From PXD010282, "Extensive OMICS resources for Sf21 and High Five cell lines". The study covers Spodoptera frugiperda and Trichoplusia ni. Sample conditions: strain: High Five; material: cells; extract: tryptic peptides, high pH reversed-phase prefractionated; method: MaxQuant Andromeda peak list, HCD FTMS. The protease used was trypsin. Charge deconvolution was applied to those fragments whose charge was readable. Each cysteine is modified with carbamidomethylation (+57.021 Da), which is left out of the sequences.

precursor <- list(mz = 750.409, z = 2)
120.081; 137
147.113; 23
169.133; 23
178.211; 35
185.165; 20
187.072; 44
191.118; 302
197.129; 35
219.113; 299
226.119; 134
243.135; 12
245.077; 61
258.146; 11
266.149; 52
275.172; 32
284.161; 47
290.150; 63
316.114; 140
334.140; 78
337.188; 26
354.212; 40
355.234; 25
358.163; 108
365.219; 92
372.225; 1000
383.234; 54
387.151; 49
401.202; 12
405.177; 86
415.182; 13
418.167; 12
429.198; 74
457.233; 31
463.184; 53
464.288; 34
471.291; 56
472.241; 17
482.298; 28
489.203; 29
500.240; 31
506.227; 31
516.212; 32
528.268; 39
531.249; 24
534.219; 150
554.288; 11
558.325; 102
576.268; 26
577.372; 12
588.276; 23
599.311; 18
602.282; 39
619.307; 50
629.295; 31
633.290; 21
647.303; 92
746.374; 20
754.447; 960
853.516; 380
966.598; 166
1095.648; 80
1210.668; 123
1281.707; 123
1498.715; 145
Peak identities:
y1	147.11
y2	275.17
y3	372.23
y4	471.29
y5	558.33
y7	754.45
y8	853.52
y9	966.60
y10	1095.65
y11	1210.67
y12	1281.71
b2	219.11
b3	290.15
b4	405.18
b5	534.22
b6	647.30
b7	746.37
y2-NH3	258.15
y3-H2O	354.21
b5-H2O	516.21
b6-H2O	629.30
a2	191.12
a5	506.23
a6	619.31
internal VP-CO	169.13
internal AD	187.07
internal VP	197.13
internal PQ	226.12
internal EI	243.14
internal DE	245.08
internal PVS-H2O	266.15
internal PVS	284.16
internal ADE	316.11
internal FAD	334.14
internal DEI	358.16
internal ADEI	429.20
internal DEIV	457.23
internal FADE	463.18
imm F	120.08
Match: AFADEIVPVSVPQK (very high, 99%)
Modified residues: none
Backbone bonds with an ion: 11 of 13
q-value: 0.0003
Source protein: acetyl-CoA C-acetyltransferase (LOC113498020, A0A7E5VZE2)
Residues: 224-237
Protein's organism: Trichoplusia ni
Neutral mass: 1498.803 Da